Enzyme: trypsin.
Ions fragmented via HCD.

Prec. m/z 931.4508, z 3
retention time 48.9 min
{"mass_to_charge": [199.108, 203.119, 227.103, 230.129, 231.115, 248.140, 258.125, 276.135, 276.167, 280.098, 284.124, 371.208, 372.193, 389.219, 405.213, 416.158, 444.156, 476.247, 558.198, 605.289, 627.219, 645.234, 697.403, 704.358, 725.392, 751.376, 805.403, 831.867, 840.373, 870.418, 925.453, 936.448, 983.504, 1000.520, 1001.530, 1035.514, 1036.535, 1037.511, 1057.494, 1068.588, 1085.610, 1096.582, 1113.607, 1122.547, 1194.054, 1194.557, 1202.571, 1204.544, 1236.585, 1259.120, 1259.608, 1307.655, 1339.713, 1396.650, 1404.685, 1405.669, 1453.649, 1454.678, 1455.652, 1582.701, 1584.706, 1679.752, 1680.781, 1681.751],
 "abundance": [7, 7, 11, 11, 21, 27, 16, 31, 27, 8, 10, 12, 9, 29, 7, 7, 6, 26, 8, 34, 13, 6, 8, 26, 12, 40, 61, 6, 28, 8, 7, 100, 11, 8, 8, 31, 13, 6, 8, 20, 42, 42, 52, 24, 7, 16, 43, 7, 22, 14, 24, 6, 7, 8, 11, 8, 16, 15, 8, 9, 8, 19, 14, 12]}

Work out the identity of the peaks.
y_2: 276.167
y_3: 405.213
y_4: 476.247
y_5: 605.289
y_6: 704.358
y_7: 805.403
y_8: 936.448
y_9: 1035.514
y_10: 1122.547
y_11: 1236.585
y_13: 1453.649
y_14: 1582.701
y_15: 1679.752
y_15++: 840.373
y_22++: 1202.571
y_23++: 1259.120
b_2: 276.135
b_3: 389.219
b_9: 1000.520
b_10: 1113.607
b_12: 1339.713
b_22++: 1194.557
y_15-NH3++: 831.867
y_22-NH3++: 1194.054
b_2-H2O: 258.125
b_3-H2O: 371.208
b_3-NH3: 372.193
b_9-NH3: 983.504
b_10-NH3: 1096.582
b_16-H2O++: 870.418
a_2: 248.140
a_10: 1085.610
prec-H2O+++: 925.453
int(PE-CO): 199.108
int(PE): 227.103
int(VM): 231.115
int(PEG): 284.124
int(PEGC(cam)): 444.156
int(PEGC(cam)N): 558.198
int(PEGC(cam)NS): 645.234
b_9 isotope: 1001.530

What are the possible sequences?
QFLPSRPSSIPEGC(cam)NSVMTVEAETR, very high, 99%

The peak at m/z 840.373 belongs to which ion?
The peak at m/z 840.373 is assigned to y_15++, which represents the last 15 residues (PEGCNSVMTVEAETR), charge 2+.

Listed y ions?
y2, y3, y4, y5, y6, y7, y8, y9, y10, y11, y13, y14, y15, y22 and y23.

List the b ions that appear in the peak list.
b2, b3, b9, b10, b12 and b22.